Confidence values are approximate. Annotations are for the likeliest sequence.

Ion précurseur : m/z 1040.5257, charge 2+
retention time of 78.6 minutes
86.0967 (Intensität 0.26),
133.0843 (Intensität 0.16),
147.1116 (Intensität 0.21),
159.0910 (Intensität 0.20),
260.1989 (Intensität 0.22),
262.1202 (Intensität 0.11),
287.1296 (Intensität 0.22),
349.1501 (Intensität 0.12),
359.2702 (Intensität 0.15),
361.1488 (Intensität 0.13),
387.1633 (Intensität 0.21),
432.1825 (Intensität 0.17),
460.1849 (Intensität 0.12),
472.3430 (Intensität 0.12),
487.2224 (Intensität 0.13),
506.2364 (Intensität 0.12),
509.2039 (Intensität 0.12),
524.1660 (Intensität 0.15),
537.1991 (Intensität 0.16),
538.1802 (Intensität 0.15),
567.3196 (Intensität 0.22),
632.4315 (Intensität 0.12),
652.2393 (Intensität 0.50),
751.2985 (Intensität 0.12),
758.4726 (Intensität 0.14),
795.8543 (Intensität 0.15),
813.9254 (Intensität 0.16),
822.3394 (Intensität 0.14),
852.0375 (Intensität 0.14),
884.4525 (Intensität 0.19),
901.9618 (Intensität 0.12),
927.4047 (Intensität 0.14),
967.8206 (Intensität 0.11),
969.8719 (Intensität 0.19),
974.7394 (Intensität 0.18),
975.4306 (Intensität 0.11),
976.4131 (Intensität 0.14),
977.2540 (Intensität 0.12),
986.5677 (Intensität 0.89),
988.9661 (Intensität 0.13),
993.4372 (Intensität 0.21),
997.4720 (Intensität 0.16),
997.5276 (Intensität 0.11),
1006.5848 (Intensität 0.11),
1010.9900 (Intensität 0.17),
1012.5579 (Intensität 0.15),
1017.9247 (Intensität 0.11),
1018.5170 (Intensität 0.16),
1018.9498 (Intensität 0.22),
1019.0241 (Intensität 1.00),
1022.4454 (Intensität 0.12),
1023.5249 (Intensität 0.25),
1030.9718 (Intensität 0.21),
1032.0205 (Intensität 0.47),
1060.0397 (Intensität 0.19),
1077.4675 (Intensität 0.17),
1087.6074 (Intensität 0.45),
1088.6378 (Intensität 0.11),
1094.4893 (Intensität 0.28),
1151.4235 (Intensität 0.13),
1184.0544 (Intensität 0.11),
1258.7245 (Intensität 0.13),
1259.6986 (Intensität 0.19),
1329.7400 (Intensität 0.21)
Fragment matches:
| m/z | ion |
|---|---|
| 147.11 | y1 +K |
| 260.20 | y2 +L |
| 359.27 | y3 +V |
| 472.34 | y4 +I |
| 758.47 | y7 +GTQ |
| 986.57 | y9 +PM |
| 1087.61 | y10 +T |
| 1258.72 | y11 +K(carb) |
| 1329.74 | y12 +A |
| 349.15 | b4 |
| 537.20 | b6 +GM |
| 652.24 | b7 +D |
| 751.30 | b8 +V |
| 822.34 | b9 +A |
| 993.44 | b10 +K(carb) |
| 1094.49 | b11 +T |
| 975.43 | b10-H2O |
| 976.41 | b10-NH3 |
| 1077.47 | b11-NH3 |
| 795.85 | b16-H2O²⁺ |
| 1032.02 | precursor-NH3²⁺ |
| 86.10 | imm L/I |
Proposed peptide: AGYGGMDVAK(carb)TPMGTQIVLK
Match probability: 90%
Modifications: carbamylation on K10 | Formula: C90H150N24O28S2 | Calculated monoisotopic mass: 2079.0493 Da | Precursor error: -6.0 ppm | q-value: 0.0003 | Protein: Small ribosomal subunit protein uS3 (rps3P, I3R7Q3) | Species: Haloferax mediterranei | Precursor neutral mass: 2079.037 Da

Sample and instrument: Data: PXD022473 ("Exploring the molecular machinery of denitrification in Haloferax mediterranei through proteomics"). organism=Haloferax mediterranei ATCC 33500. Sample conditions: strain: R-4 (ATCC 33500); material: membrane fraction (detergent micelles); genotype: wild type; treatment: anaerobic with 50 mM nitrate (denitrifying); time: 6 days anaerobic incubation; medium: 20% salt water with 0.5% yeast extract; extract: Triton X-100 solubilised membrane proteins; method: reversed-phase peptide LC, positive ESI QTOF, Auto MS/MS. Digestion enzyme: trypsin. Acquired with CID fragmentation.